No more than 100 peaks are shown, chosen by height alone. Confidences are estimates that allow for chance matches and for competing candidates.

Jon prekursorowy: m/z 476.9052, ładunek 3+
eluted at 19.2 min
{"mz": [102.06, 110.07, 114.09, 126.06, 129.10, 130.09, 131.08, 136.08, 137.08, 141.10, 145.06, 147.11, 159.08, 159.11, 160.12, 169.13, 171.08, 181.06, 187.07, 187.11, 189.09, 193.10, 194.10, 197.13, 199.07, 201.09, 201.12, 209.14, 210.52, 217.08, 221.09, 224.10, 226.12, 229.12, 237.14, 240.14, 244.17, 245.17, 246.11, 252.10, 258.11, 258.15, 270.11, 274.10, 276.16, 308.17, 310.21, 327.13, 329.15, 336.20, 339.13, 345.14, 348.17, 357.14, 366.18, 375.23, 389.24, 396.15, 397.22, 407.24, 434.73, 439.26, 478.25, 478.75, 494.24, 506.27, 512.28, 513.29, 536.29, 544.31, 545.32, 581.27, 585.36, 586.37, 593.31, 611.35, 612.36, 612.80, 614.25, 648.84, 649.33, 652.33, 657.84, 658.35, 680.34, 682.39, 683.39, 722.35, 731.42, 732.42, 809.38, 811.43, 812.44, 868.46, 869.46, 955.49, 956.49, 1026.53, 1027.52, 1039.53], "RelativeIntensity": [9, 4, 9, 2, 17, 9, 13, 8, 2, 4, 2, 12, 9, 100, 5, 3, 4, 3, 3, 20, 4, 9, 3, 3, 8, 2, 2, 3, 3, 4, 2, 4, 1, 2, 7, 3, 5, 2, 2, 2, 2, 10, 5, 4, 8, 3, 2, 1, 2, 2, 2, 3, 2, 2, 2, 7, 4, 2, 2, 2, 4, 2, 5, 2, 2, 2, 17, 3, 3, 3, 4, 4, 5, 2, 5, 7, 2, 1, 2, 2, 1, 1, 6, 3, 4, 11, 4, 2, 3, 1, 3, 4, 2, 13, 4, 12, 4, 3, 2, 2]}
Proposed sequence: SVESASGEAVHVEK, 99%
Mods: none
Formula: C59H97N17O24
Matched intensity: 69%
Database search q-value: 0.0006
Specificity: one end was not made by the enzyme
Residues whose order the peaks leave open: S1-V2, E3-S4
Peak identities: 102.06 imm(E), 110.07 imm(H), 129.10 y1-H2O, 130.09 y1-NH3, 131.08 internal SA-CO, 145.06 internal SG, 147.11 y1, 159.08 internal SA, 159.11 a2, 160.12 a2 isotope, 187.07 internal GE, 187.11 b2, 189.09 internal ES-CO, 199.07 internal ES-H2O, 201.09 internal EA, 201.12 internal VE-CO, 209.14 internal VH-CO, 217.08 internal ES, 229.12 internal VE, 237.14 internal VH, 246.11 internal SAS, 258.11 internal GEA, 258.15 y2-H2O, 274.10 internal SGE, 276.16 y2, 308.17 internal AVH, 336.20 internal VHV, 345.14 internal ASGE, 348.17 internal HVE-H2O, 366.18 internal HVE, 375.23 y3, 397.22 y7-H2O^2+, 407.24 internal AVHV, 434.73 y8^2+, 512.28 y4, 513.29 y4 isotope, 611.35 y5, 612.36 y5 isotope, 612.80 y12-H2O^2+, 682.39 y6, 683.39 y6 isotope, 811.43 y7, 868.46 y8, 869.46 y8 isotope, 955.49 y9, 956.49 y9 isotope, 1026.53 y10

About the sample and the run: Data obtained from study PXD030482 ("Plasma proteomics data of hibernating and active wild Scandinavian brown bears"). Species: Ursus arctos arctos. Conditions of this sample: material: blood plasma (EDTA); extract: 50K MWCO filter permeate. Enzyme used for proteolysis: trypsin. Fragmentation: HCD; instrument: Q Exactive HF.